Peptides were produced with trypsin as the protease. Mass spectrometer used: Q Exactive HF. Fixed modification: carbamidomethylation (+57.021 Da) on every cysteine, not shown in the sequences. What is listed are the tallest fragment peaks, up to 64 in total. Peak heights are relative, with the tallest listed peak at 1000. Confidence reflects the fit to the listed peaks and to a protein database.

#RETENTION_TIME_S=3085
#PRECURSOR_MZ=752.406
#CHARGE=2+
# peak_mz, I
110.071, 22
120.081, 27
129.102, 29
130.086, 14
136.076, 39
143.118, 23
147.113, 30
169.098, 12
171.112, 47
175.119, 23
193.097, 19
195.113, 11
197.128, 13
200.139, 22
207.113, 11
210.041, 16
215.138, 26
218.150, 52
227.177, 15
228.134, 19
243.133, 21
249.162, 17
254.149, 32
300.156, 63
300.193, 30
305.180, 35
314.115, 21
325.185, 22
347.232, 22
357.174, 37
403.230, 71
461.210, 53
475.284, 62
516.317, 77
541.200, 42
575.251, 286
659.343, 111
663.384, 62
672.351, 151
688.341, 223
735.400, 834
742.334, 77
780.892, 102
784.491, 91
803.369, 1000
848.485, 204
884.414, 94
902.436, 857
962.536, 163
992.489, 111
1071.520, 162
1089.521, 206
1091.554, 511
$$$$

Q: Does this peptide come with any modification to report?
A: No.

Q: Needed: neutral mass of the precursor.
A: Mass (neutral) 1502.797 Da, computed as (m/z − 1.00728) × 2.

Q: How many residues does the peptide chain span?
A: 14 residues in total.

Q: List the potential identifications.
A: {"VAELENLPYGLSAK": "almost certain"}

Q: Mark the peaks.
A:
m/z 735.400: y7
m/z 1091.554: y10
m/z 848.485: y8
m/z 962.536: y9
m/z 300.156: b3
m/z 475.284: y5
m/z 218.150: y2
m/z 171.112: b2
m/z 136.076: Imm-Y
m/z 357.174: int. LEN
m/z 305.180: y3
m/z 147.113: y1
m/z 129.102: y1-H2O
m/z 143.118: a2
m/z 325.185: int. NLP
m/z 200.139: y2-H2O
m/z 130.086: y1-NH3

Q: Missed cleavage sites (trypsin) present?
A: Missed cleavages: none.

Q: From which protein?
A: Protein-serine/threonine kinase (CHLRE_05g241750v5, A8I520), residues 97 to 110.

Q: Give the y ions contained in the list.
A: y1, y2, y3, y5, y7, y8, y9 and y10.

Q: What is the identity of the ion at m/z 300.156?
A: Ion b3 is the peak at m/z 300.156: the first 3 residues (VAE), charge 1+.